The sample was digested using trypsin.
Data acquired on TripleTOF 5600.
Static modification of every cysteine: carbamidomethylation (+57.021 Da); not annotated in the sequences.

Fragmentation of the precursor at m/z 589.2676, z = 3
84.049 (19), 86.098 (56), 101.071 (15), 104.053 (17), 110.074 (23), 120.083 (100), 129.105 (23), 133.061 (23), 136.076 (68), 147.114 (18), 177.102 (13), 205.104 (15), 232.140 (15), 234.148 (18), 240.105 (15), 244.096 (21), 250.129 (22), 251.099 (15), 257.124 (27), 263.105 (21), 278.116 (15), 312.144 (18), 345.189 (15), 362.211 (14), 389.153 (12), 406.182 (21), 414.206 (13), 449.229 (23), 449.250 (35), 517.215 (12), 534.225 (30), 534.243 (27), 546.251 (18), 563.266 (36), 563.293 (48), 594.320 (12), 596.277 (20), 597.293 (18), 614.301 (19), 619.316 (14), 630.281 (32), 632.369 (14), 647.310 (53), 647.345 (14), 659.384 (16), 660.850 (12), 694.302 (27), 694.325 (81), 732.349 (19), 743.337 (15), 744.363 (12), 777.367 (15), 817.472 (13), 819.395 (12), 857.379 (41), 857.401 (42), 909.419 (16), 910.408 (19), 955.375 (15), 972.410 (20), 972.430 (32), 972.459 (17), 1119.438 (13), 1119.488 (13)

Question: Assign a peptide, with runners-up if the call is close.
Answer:
1. NYQQLFDYMNSQSK (confidence 99%)

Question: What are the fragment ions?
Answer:
Imm-L/I: 86.098
Imm-Q: 101.071
Imm-M: 104.053
Imm-F: 120.083
y(1)-H2O: 129.105
Imm-Y: 136.076
y(1): 147.114
y(2): 234.148
internal-QQ: 257.124
internal-FD: 263.105
b(2): 278.116
y(3): 362.211
b(3)-NH3: 389.153
b(3): 406.182
y(4): 449.229
b(4)-NH3: 517.215
b(4): 534.225
y(5)-NH3: 546.251
y(5): 563.293
b(5)-NH3: 630.281
b(5): 647.310
y(6): 694.325
b(6)-NH3: 777.367
y(7): 857.379
b(7): 909.419
y(8)-NH3: 955.375
y(8): 972.410
y(9): 1119.488